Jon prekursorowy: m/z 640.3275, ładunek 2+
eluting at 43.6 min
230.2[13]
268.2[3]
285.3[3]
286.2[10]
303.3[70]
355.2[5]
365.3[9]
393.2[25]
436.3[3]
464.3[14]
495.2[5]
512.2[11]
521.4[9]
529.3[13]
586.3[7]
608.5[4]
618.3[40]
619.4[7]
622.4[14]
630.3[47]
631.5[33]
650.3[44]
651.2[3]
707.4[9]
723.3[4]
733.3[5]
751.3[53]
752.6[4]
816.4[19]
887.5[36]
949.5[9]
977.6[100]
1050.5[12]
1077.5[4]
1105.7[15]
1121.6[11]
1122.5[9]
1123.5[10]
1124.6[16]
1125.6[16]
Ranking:
* (tmt)-YAGETPEQR (confidence 99%)
Mods: a TMT 6/10/11-plex tag on the N-terminus | Chemical formula: C52[13C]4H87N14[15N]O19 | Precursor error: -0.2 ppm | Share of listed intensity explained: 66% | Bond coverage: 6 of 8 | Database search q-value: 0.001 | Organism: Paratrimastix pyriformis | Order not shown by the fragments: P6-E7, Q8-R9
Interpreted peaks: 285.3 [y2-H2O], 286.2 [y2-NH3], 303.3 [y2], 365.3 [a1], 393.2 [b1], 436.3 [a2], 464.3 [b2], 512.2 [y4-NH3], 521.4 [b3], 529.3 [y4], 630.3 [y5], 650.3 [b4], 651.2 [b4 isotope], 723.3 [a5], 733.3 [b5-H2O], 751.3 [b5], 816.4 [y7], 887.5 [y8], 977.6 [b7], 1077.5 [a8]

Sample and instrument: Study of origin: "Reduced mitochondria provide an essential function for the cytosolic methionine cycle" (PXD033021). This one is from Paratrimastix pyriformis. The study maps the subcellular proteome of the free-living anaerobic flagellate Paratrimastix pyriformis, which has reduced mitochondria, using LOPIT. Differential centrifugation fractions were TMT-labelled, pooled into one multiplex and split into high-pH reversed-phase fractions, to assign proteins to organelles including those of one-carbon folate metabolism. Sample conditions: material: cells; tmt channels: differential centrifugation subcellular fractions (LOPIT). The protease here was trypsin. The fragmentation method was CID, and the measurements were made on Orbitrap Fusion. Fragment tolerance: 0.5 m/z.